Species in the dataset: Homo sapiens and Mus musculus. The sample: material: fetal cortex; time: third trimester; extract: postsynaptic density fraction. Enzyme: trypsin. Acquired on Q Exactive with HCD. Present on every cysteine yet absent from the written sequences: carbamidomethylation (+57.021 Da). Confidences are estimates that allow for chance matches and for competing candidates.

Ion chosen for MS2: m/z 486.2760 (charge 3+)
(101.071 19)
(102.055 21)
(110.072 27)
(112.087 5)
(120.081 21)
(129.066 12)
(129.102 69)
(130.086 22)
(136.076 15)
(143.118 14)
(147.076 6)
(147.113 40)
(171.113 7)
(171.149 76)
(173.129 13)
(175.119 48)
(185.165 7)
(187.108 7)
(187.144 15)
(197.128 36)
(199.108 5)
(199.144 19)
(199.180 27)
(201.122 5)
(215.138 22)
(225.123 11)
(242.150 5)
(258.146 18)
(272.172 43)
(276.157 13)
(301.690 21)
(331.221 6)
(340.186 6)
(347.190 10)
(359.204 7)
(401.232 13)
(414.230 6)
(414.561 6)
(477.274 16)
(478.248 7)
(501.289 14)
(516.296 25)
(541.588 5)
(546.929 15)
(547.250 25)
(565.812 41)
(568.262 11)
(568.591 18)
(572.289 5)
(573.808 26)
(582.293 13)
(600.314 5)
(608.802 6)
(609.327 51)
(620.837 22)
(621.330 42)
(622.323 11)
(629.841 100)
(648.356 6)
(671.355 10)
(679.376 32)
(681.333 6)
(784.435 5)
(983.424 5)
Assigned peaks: 175.119 -> y1 | 331.221 -> y2 | 401.232 -> y6++ | 501.289 -> y8++ | 565.812 -> y9++ | 629.841 -> y10++ | 679.376 -> y11++ | 199.144 -> b2 | 784.435 -> y6-NH3 | 620.837 -> y10-H2O++ | 621.330 -> y10-NH3++ | 171.149 -> a2 | 101.071 -> imm. Q | 102.055 -> imm. E | 112.087 -> imm. R-NH3
Plausible peptides:
1) VVQETVLVEERR: 99%
Modifications: none | Chemical formula: C62H109N19O21 | Mass error: +1.1 ppm | Bonds covered: 7 of 11 | Taxon: Homo sapiens | Measured neutral mass: 1455.806 Da | Order taken from the database: T5-V6, L7-E10